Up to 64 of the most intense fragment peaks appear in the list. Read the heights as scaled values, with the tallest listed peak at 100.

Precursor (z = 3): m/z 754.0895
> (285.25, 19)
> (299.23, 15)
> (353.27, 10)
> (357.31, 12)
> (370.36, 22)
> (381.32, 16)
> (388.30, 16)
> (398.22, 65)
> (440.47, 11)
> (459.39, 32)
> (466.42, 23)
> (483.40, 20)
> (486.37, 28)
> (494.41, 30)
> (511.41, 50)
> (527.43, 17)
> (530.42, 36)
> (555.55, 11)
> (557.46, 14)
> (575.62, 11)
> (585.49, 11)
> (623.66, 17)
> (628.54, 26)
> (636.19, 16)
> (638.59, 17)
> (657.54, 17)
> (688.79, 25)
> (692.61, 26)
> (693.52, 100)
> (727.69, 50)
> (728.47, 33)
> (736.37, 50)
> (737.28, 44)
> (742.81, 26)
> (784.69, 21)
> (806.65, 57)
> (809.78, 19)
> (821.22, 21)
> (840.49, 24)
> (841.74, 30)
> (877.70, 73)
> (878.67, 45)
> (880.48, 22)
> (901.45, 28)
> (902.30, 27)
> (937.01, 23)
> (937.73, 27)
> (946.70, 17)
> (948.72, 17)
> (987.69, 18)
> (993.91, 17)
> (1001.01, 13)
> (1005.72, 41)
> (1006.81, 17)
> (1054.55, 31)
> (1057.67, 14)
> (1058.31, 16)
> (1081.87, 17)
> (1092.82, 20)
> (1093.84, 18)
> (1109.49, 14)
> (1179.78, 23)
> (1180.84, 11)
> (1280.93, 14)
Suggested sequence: VAKEEGILAGISSGAAIYAAIQK (confidence 99%)
Molecular formula: C101H170N26O32 | Calculated monoisotopic mass: 2259.2474 Da | Error: -0.3 ppm | Matched intensity: 45% | Bonds covered: 14 of 22 | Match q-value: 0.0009 | Taxon: Staphylococcus aureus
Annotated peaks: 370.36 -> y3-H2O; 388.30 -> y3; 459.39 -> y4; 530.42 -> y5; 557.46 -> b5; 628.54 -> b13²⁺; 692.61 -> b15²⁺; 693.52 -> y6; 727.69 -> b7 or b16²⁺; 784.69 -> b17²⁺; 806.65 -> y7; 840.49 -> b8; 877.70 -> y8; 878.67 -> y8 M+1; 937.01 -> b20²⁺; 948.72 -> y9; 987.69 -> y10-H2O; 993.91 -> b21²⁺; 1005.72 -> y10; 1006.81 -> y10 M+1; 1057.67 -> b22²⁺; 1092.82 -> y11; 1179.78 -> y12; 1180.84 -> y12 M+1

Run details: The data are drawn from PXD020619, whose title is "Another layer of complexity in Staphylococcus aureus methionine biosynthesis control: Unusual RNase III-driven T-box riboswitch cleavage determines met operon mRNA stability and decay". In terms of species, the sample is from Staphylococcus aureus subsp. aureus str. Newman. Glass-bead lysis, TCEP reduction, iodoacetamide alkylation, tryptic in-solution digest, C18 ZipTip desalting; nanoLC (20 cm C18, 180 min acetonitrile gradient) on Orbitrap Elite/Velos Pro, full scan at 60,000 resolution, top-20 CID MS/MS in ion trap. Sample details: strain: Newman; material: cells; medium: chemically defined medium without methionine; treatment: methionine addition after methionine deprivation; dose: 10 mM methionine. Enzyme: trypsin. Fragment m/z values are accurate only to about 0.5.